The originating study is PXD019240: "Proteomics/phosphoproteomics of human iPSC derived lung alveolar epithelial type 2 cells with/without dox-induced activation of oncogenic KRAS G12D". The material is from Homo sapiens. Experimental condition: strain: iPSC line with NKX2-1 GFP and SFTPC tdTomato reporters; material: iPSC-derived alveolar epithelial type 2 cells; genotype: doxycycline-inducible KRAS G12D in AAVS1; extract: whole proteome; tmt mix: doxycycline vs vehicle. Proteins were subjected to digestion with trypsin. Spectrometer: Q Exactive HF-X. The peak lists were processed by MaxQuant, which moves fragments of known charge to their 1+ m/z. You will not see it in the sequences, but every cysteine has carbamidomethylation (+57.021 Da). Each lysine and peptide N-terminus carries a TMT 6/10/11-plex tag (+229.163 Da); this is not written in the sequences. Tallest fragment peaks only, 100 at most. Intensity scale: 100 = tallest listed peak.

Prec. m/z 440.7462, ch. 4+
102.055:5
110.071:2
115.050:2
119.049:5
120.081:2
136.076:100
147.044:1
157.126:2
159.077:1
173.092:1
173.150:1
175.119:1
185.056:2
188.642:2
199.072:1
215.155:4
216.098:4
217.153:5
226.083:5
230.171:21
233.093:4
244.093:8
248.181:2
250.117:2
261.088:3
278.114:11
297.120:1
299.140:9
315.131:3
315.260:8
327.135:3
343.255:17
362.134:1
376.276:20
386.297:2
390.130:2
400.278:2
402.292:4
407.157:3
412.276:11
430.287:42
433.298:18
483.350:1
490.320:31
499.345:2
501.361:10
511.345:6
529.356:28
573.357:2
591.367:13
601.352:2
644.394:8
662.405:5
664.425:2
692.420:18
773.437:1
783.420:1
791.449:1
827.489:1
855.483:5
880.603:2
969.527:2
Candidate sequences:
* ISVYYNEATGGK (prob. 99%)
Precursor mass error: -0.1 ppm
Explained intensity: 90%
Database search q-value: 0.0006
Protein match: Tubulin beta chain (TUBB, P07437)
Location: 47-58
Species: Homo sapiens
Precursor neutral mass: 1758.956 Da
Assigned peaks: 136.076 Y immonium, 430.287 b2+, 490.320 y3+, 529.356 b3+, 230.171 tag ion, 376.276 y1+, 692.420 b4+, 433.298 y2+, 343.255 b1+, 591.367 y4+, 412.276 b2-H2O+, 278.114 internal-YN, 501.361 a3+, 299.140 internal-YY-CO, 244.093 internal-NE, 315.260 a1+, 644.394 y5-H2O+, 511.345 b3-H2O+, 855.483 b5+, 226.083 internal-NE-H2O, 217.153 y2++, 102.055 E immonium, 662.405 y5+, 402.292 a2+, 216.098 internal-TGG, 407.157 internal-YNE, 327.135 internal-YY, 315.131 internal-NEA, 664.425 a4+, 969.527 b6+, 115.050 internal-GG, 188.642 y1++, 250.117 internal-YN-CO, 573.357 y4-H2O+, 173.092 internal-AT, 773.437 y6-H2O+, 159.077 internal-TG, 791.449 y6+, 297.120 internal-NEA-H2O, 827.489 a5+